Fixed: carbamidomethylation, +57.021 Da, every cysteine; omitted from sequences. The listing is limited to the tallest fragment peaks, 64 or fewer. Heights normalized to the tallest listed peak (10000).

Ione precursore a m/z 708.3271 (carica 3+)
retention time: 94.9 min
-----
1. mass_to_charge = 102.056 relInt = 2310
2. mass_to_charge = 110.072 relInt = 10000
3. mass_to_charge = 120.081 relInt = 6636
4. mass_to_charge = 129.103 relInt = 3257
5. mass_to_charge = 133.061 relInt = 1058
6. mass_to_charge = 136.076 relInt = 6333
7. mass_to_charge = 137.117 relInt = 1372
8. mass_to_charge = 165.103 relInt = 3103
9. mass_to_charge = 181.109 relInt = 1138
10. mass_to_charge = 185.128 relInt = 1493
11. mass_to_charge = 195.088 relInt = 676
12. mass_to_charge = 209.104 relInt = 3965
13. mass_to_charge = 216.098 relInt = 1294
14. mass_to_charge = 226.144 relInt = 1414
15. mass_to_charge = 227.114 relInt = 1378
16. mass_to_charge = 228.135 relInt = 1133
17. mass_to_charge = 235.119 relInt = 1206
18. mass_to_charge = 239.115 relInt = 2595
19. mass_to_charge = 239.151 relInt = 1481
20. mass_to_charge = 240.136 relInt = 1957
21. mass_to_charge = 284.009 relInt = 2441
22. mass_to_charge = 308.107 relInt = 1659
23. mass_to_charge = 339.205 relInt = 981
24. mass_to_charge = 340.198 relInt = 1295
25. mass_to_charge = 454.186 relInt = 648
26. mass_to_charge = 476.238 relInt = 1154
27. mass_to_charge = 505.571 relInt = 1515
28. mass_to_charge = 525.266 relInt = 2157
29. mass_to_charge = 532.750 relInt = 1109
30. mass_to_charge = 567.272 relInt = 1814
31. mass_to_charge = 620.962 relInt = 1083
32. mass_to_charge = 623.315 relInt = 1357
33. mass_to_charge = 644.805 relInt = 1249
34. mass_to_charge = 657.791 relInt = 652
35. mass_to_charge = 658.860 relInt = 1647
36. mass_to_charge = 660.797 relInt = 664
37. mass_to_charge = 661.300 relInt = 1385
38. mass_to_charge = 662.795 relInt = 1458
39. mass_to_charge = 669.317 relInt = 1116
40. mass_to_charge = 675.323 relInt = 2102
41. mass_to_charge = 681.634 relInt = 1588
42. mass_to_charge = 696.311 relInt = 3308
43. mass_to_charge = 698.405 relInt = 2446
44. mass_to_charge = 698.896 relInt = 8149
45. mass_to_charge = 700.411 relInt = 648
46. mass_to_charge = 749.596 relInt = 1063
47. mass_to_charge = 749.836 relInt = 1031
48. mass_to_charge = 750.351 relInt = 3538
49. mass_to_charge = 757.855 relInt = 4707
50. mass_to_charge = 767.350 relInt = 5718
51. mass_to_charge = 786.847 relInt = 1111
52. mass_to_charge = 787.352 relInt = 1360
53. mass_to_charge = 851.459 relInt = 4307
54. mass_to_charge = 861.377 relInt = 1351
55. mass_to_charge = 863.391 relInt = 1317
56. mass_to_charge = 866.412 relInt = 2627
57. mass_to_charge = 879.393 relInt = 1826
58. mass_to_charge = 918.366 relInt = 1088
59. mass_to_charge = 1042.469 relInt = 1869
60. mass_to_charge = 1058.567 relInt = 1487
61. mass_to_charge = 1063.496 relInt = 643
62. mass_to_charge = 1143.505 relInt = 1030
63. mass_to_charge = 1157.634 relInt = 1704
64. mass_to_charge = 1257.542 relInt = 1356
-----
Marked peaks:
227.114  y2
340.198  y3
750.351  y7
879.393  y8
1042.469  y9
1143.505  y10
1257.542  y11
209.104  b2
454.186  b4
567.272  b5
696.311  b6
767.350  b7
866.412  b8
675.323  y6-H2O
861.377  y8-H2O
1063.496  b10-H2O
532.750  b10-NH3^2+
181.109  a2
102.056  imm E
110.072  imm H
136.076  imm Y
Assignment: HAMNLEAVNTYEGTHDIHA
Confidence: confident, 99%
Modifications: none
Precursor error: +2.7 ppm
Matched intensity: 41%
Cleavages seen: 12 of 18
Protein's organism: Homo sapiens
Neutral mass: 2121.959 Da
Stretches of unproven order: H1-A2, M3-N4, G13-D16, H18-A19

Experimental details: Derived from Homo sapiens. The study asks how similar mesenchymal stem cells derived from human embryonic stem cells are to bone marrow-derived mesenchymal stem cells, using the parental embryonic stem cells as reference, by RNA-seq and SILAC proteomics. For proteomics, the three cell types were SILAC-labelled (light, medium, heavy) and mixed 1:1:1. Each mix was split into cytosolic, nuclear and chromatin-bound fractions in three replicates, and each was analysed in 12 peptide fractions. Fragmented using HCD.